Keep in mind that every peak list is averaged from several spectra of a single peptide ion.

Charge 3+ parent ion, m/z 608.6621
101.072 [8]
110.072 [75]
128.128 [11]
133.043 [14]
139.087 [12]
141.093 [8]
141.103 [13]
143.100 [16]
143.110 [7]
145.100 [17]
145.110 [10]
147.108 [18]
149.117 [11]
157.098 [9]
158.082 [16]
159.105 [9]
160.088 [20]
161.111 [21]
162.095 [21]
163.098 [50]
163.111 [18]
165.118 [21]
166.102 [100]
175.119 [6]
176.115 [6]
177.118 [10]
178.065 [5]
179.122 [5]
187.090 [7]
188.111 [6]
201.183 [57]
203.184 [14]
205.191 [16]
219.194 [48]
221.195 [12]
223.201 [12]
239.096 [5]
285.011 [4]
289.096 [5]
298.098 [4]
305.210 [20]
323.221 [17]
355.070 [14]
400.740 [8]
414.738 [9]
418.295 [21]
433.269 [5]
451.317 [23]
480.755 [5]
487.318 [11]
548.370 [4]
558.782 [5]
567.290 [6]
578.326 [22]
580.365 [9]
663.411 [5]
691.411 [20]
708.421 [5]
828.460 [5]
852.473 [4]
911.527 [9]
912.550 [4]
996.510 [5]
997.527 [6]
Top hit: [+304.2054]-LC[+57.0215]IHC[+57.0215]QQEK[+304.2054]
Probability correct: 99%
Calculated monoisotopic mass: 1822.9643 Da
Matched intensity: 27%
Order not shown by the fragments: C5-Q6
Fragment annotation: y1 451.32 | y2 580.37 | y3 708.42 | y5 996.51 | y6^2+ 567.29 | b1 418.30 | b2 578.33 | b3 691.41 | b4 828.46 | b4^2+ 414.74 | b6^2+ 558.78 | a3 663.41 | imm. Q 101.07 | imm. H 110.07 | imm. C(cam) 133.04 | whole tag 305.21 | y5 isotope 997.53

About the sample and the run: The sample originates from Escherichia coli. Fragmentation type: HCD.